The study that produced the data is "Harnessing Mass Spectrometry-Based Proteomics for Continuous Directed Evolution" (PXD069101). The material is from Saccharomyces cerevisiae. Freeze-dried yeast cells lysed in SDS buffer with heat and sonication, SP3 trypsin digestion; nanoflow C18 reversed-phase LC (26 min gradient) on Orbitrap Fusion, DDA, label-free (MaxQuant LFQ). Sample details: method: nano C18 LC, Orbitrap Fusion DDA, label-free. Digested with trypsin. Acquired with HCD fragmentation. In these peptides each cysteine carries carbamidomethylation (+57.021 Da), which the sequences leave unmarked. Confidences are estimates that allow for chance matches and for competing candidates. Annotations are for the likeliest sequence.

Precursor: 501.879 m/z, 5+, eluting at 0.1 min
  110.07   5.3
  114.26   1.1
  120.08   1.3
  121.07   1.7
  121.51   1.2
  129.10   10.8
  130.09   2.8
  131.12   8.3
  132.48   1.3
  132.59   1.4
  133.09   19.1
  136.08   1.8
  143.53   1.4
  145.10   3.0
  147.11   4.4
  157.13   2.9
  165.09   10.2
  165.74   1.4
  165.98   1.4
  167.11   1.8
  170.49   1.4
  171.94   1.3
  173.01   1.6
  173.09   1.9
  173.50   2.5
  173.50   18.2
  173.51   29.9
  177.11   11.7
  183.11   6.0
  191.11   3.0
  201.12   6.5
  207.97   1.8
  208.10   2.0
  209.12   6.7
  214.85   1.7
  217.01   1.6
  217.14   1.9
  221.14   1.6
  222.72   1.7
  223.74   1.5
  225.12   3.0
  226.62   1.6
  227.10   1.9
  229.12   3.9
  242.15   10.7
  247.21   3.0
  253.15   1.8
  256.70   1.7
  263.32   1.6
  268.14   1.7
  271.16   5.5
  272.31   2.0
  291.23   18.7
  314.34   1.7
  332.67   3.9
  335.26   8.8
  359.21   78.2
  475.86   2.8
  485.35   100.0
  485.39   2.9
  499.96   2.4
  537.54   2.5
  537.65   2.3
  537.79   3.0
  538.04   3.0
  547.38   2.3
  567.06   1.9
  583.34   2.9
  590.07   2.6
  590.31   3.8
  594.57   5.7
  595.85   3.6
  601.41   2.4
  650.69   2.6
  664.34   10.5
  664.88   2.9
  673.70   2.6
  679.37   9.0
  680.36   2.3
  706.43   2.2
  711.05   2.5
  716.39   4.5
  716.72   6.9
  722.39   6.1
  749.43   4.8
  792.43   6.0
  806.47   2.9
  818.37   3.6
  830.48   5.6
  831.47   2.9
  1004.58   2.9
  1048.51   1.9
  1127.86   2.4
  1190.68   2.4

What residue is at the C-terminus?
K = lysine.

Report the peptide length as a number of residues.
The peptide is 22 residues long.

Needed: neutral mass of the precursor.
The neutral mass is 2504.359 Da, from (m/z − 1.00728) × 5.

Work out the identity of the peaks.
147.11	y1 +K
664.34	y5
332.67	y5(2+)
792.43	y6 +K
1004.58	y8 +VI
1190.68	y10 +SV
595.85	y10(2+)
749.43	y13(2+) +GIH
499.96	y13(3+)
537.65	y14(3+) +I
583.34	y15(3+) +H
679.37	y18(3+) +SSN
722.39	y19(3+) +E
242.15	b2 +LQ
129.10	y1-H2O
130.09	y1-NH3
225.12	b2-NH3
1048.51	b10-NH3
110.07	immonium H
136.08	immonium Y

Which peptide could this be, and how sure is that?
1) LQVESSNHIGIHSVVIKPEYQK (prob. 99%)

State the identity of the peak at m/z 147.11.
For m/z 147.11, the assignment is y1: the last residue (K), charge 1+.

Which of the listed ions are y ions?
y1, y5, y6, y8, y10, y13, y14, y15, y18 and y19.

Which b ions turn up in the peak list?
b2.

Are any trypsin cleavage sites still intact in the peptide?
The peptide contains none.